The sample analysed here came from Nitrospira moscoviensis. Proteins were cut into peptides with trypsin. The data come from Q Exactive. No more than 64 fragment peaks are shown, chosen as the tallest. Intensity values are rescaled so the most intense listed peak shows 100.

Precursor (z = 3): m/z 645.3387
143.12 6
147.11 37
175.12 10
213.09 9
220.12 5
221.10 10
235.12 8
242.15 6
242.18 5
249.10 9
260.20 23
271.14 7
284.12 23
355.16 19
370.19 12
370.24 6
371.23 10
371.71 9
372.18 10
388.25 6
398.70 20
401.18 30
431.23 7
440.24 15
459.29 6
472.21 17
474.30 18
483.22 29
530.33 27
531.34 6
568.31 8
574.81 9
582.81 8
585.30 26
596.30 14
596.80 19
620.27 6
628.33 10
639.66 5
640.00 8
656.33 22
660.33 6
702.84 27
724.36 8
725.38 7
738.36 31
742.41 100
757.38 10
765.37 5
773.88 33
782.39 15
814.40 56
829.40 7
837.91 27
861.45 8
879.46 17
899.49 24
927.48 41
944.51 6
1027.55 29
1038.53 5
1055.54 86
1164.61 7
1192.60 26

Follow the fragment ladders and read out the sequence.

A precursor at m/z 645.3387 with charge 3+ means a neutral mass of 1932.994 Da.

y ladder, starting at 19.018 for water plus a proton, read from the C-terminus:
y1 147.11: +128.09 = K
y2 260.20: +113.09 = L/I
y3 388.25: +128.05 = Q
y4 459.29: +71.04 = A
y5 530.33: +71.04 = A
y7 742.41: +212.08 = possibly D + P (order not shown)
y8 879.46: +137.05 = H
From: last y ion; to: whole peptide (MH+); difference: 1054.54 = an open gap

b ions in order from the N-terminus, measured from a proton (1.007):
b(n) 401.18: +400.17 = an open gap
b(n) 472.21: +71.03 = A
b(n) 585.30: +113.09 = L/I
b(n) 656.33: +71.03 = A
b(n) 757.38: +101.05 = T
b(n) 814.40: +57.02 = G
b(n) 927.48: +113.08 = L/I
b(n) 1055.54: +128.06 = Q
b(n) 1192.60: +137.06 = H

Combined: (400.17 Da)ALATGLQH(212.08 Da)AAQLK. These steps give only the mass of each gap. L stands for leucine or isoleucine, which have the same mass.

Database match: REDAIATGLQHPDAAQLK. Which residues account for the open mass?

400.17: RED, 400.171 by calculation
212.08: PD, 212.080 by calculation
Its calculated mass is 1933.002 Da, and the precursor gives 1932.994.

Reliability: confident, 99%
Matched peaks: 147.11 (y1), 213.09 (internal PD), 235.12 (internal HP), 242.15 (internal LQ), 242.18 (y2-H2O), 260.20 (y2), 271.14 (internal AAQ), 284.12 (internal PDA), 355.16 (internal PDAA), 370.19 (b7-H2O(2+)), 370.24 (y3-H2O), 371.23 (y3-NH3), 371.71 (y7(2+)), 388.25 (y3), 398.70 (b8-H2O(2+)), 401.18 (b3), 431.23 (y8-H2O(2+)), 440.24 (y8(2+)), 459.29 (y4), 472.21 (b4), 483.22 (internal PDAAQ), 530.33 (y5), 585.30 (b5), 596.30 (internal PDAAQL), 596.80 (b11(2+)), 628.33 (a6), 639.66 (p-NH3(3+)), 640.00 (p-NH3(3+)+i), 656.33 (b6), 702.84 (b13(2+)), 725.38 (y7-NH3), 738.36 (b14(2+)), 742.41 (y7), 757.38 (b7), 765.37 (b15-NH3(2+)), 773.88 (b15(2+)), 814.40 (b8), 829.40 (b16-NH3(2+)), 837.91 (b16(2+)), 861.45 (y8-H2O), 879.46 (y8), 899.49 (a9), 927.48 (b9), 1027.55 (a10), 1055.54 (b10), 1164.61 (a11), 1192.60 (b11)